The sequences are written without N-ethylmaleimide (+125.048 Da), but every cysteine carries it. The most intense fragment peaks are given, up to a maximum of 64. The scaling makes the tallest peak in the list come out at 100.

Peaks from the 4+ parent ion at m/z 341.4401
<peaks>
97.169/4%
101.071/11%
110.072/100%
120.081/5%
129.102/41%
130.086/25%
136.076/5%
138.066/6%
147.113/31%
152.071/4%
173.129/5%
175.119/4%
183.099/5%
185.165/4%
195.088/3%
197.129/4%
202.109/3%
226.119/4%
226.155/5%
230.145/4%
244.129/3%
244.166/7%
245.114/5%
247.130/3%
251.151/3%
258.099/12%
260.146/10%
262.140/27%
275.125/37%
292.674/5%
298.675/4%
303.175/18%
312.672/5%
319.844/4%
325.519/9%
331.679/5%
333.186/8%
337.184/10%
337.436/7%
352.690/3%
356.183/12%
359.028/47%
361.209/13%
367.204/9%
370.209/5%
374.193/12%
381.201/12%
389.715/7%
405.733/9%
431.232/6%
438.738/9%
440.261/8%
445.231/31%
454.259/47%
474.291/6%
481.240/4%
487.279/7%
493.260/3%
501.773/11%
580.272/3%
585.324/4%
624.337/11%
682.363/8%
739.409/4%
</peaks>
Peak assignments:
y1 +K: 147.113
y2 +D: 262.140
y3 +V: 361.209
y4 +L: 474.291
y6 +HQ: 739.409
y6(2+): 370.209
y7(2+) +H: 438.738
b2 +HH: 275.125
b2(2+): 138.066
b3 +V: 374.193
b4 +L: 487.279
b5 +H: 624.337
b5(2+): 312.672
b6(2+) +H: 381.201
b7(2+) +Q: 445.231
b8(2+) +L: 501.773
y1-18: 129.102
y1-17: 130.086
y2-18: 244.129
y2-17: 245.114
y5-17: 585.324
y5-18(2+): 292.674
b3-18: 356.183
b8-17(2+): 493.260
a2: 247.130
p-17(4+): 337.184
int LH: 251.151
immonium Q: 101.071
immonium H: 110.072
p-17(4+) M+1: 337.436
Potential peptides:
1) HHVLHHQLVDK: 0.99
Matched intensity: 62%
Cleavages seen: 9 of 10
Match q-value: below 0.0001
Source protein: 2-oxoglutarate dehydrogenase, mitochondrial (Ogdh1, A8JNU6)
Species: Drosophila melanogaster
Precursor neutral mass: 1361.731 Da

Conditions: The sample derives from Drosophila melanogaster. Experimental condition: strain: S2R+; material: cells; genotype: control knockdown (lacZ dsRNA). Peptides were produced with trypsin as the protease. The measurements used Q Exactive Plus as the mass spectrometer and HCD for fragmentation.